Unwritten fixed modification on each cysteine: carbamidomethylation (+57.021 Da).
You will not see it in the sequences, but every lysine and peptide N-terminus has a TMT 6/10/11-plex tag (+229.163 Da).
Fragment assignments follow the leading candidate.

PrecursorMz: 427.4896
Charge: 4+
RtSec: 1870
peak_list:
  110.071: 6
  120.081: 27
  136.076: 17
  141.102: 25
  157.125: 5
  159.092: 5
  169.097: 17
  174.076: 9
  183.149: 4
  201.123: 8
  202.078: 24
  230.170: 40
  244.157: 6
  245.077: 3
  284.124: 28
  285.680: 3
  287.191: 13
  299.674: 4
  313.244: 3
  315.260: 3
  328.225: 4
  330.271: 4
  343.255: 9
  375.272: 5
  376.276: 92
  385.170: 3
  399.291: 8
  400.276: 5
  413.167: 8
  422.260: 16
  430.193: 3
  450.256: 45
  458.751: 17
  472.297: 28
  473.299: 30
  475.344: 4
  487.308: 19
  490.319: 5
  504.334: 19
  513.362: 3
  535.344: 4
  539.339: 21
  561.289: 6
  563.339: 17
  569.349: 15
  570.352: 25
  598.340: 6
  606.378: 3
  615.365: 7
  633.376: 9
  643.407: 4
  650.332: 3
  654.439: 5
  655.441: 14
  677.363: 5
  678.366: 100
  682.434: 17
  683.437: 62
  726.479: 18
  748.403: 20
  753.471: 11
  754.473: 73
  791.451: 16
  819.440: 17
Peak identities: 136.076 Y immonium | 141.102 PA-CO internal | 169.097 PA internal | 230.170 whole tag | 244.157 y2-NH3²⁺ | 245.077 DE internal | 284.124 PAD internal | 287.191 b1 | 376.276 y1 | 413.167 PADE internal | 422.260 a2 | 450.256 b2 | 458.751 y6²⁺ | 487.308 y2-NH3 | 504.334 y2 | 535.344 a3 | 563.339 b3 | 615.365 y3-H2O | 633.376 y3 | 678.366 b4 | 748.403 y4 | 791.451 b5 | 819.440 y5
Peptide matches:
- GYLDLPADEQK | 99%
Modifications: only the fixed ones
Formula: C71[13C]8H125N15[15N]2O24
Precursor error: +0.0 ppm
Matched intensity: 53%
Bond coverage: 10 of 10
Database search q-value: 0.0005
Protein: Biopolymer transporter ExbD (EU348_01920, A0A411DHY3)

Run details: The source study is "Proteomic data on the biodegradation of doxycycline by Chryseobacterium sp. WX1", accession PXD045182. Taxon: Chryseobacterium sp. P567. Proteolytic enzyme: trypsin. The measurements used Orbitrap Exploris 480 as the mass spectrometer and HCD for fragmentation.